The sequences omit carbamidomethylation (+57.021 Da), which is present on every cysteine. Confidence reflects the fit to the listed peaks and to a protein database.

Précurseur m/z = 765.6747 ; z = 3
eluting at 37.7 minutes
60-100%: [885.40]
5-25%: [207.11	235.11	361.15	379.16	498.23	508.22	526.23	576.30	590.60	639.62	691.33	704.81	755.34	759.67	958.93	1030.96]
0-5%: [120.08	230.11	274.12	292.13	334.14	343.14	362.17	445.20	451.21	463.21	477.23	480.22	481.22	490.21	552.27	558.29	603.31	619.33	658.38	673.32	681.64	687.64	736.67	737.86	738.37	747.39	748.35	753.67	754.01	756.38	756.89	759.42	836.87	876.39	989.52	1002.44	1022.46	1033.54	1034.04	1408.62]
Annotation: 603.31 is y4 | 1408.62 is y12 | 704.81 is y12++ | 755.34 is y13++ | 836.87 is y14++ | 885.40 is y15++ | 958.93 is y16++ | 1002.44 is y17++ | 1030.96 is y18++ | 687.64 is y18+++ | 736.67 is y19+++ | 235.11 is b2 | 292.13 is b3 | 379.16 is b4 | 526.23 is b5 | 876.39 is y15-H2O++ | 274.12 is b3-H2O | 361.15 is b4-H2O | 508.22 is b5-H2O | 207.11 is a2 | 498.23 is a5 | 759.67 is precursor-H2O+++ | 362.17 is int PYT | 120.08 is immonium F
Candidates: {"SFGSFPYTPSADSNSFHQYR": "90%"}
Formula: C104H139N27O33
Error: -0.3 ppm
Share of listed intensity explained: 74%
Bonds covered: 9 of 19
Order not shown by the fragments: P9-F16, H17-R20

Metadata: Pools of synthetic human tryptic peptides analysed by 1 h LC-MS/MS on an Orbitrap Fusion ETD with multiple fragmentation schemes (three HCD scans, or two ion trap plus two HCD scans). Experimental condition: run type: standard. How were the ions fragmented? By HCD. Sample: chemically synthesised peptides.